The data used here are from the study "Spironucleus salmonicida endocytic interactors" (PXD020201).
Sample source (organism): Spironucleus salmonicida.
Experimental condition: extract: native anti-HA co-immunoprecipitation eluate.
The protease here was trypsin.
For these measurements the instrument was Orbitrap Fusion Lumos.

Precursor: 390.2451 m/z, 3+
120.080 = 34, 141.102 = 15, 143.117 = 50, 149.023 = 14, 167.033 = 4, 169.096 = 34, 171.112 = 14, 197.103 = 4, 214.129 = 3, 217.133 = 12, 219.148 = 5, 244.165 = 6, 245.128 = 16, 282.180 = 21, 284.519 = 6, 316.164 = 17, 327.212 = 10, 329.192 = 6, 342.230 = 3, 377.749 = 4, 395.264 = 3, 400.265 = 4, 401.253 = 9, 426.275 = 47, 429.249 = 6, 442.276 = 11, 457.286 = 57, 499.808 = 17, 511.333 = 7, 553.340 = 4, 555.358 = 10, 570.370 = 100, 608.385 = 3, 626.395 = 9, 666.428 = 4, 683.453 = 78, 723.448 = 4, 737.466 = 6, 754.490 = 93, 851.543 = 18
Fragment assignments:
120.080  Imm-F
141.102  int(PA-CO)
143.117  a2
169.096  int(PA)
171.112  b2
214.129  int(GR)
217.133  int(FP-CO)
244.165  y2
245.128  int(FP)
282.180  int(PAI)
284.519  y8+++
316.164  int(FPA)
327.212  int(IGR)
342.230  y6++
377.749  y7++
395.264  int(PAII)
400.265  y3
426.275  y8++
429.249  int(FPAI)
457.286  y4
499.808  y9++
553.340  y5-NH3
570.370  y5
608.385  int(PAIIGR)
666.428  y6-NH3
683.453  y6
737.466  y7-NH3
754.490  y7
851.543  y8
Peptide: AVFPAIIGRPK (confidence 99%)
Molecular formula: C56H93N15O12
Precursor error: +0.6 ppm
Backbone bonds with an ion: 8 of 10
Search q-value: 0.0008
Taxon: Spironucleus salmonicida
Precursor neutral mass: 1167.713 Da
Order not fixed by the main ion series: A1-V2, P10-K11